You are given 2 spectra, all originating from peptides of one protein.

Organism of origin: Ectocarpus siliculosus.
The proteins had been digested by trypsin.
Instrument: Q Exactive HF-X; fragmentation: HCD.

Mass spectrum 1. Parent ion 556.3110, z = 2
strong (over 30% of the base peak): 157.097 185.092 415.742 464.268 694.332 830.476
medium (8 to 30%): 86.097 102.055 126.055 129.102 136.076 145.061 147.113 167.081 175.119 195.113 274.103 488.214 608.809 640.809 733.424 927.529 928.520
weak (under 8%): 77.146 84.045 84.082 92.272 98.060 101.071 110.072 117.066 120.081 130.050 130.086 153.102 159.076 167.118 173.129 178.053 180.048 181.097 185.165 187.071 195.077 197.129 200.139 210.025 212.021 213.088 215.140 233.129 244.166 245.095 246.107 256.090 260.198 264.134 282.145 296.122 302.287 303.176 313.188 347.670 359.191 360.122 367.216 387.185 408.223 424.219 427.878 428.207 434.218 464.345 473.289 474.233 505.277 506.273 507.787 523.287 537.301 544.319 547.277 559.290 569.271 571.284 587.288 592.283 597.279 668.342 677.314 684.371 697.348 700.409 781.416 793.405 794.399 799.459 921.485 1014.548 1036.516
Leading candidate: PSPPPVNYIK
Estimated confidence: confident
Next best: none in contention
Peak assignments: K-NH3 immonium (84.082); L/I immonium (86.097); y1-H2O (129.102); y1-NH3 (130.086); Y immonium (136.076); y1 (147.113); a2 (157.097); b2-H2O (167.081); int. PP-CO (167.118); b2 (185.092); int. PP (195.113); int. PV (197.129); y2 (260.198); b3-H2O (264.134); b3 (282.145); y6(2+) (367.216); int. PPVN (408.223); y7(2+) (415.742); y8(2+) (464.268); int. PVNY (474.233); int. PPPVN (505.277); y9(2+) (507.787); y4 (537.301); int. PPVNY (571.284); int. PPPVNY (668.342); int. PPVNYI (684.371); y6 (733.424); y7 (830.476); y8 (927.529)

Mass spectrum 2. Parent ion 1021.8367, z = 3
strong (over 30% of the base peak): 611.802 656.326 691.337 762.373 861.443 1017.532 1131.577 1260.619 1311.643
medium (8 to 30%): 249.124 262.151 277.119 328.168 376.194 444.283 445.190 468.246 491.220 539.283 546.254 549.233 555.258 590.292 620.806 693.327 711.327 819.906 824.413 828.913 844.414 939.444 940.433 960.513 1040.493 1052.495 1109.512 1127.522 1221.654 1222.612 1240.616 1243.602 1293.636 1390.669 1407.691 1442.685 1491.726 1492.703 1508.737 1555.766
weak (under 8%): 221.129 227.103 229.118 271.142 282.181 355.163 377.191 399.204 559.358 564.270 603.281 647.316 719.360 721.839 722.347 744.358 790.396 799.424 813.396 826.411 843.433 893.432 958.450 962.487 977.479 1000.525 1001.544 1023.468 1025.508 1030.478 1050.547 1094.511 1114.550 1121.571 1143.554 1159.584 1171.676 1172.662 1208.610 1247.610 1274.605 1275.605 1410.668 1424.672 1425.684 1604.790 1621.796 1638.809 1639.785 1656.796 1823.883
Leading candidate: PAIGEAGDIDTSLAMLTFENGVVATVDNSR
Estimated confidence: confident
Next best: none in contention
Peak assignments: int. TF-CO (221.129); int. DI (229.118); int. TF (249.124); y2 (262.151); int. NGV (271.142); int. FE (277.119); b3 (282.181); y3 (376.194); int. DIDT (445.190); b5 (468.246); y4 (491.220); b6 (539.283); y5 (590.292); y6 (691.337); b8-H2O (693.327); b8 (711.327); y7-H2O (744.358); y7 (762.373); b9 (824.413); y8-H2O (843.433); y8-NH3 (844.414); y8 (861.443); b10 (939.444); y9 (960.513); y10 (1017.532); b11 (1040.493); b12-H2O (1109.512); y11-NH3 (1114.550); b12 (1127.522); y11 (1131.577); b13 (1240.616); y12-NH3 (1243.602); y12 (1260.619); b14-H2O (1293.636); b14 (1311.643); y13-NH3 (1390.669); y13 (1407.691); b15-H2O (1424.672); b15-H2O 13C (1425.684); b15 (1442.685); y14 (1508.737); b16 (1555.766); y15-NH3 (1604.790); b17-H2O (1638.809); y17 (1823.883)

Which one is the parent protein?
Inositol 2-dehydrogenase (Esi_0022_0162, D8LIK6).

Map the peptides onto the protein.
PSPPPVNYIK (157-166), PAIGEAGDIDTSLAMLTFENGVVATVDNSR (204-233).

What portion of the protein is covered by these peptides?
Coverage by residue: 40 of 337 (12%).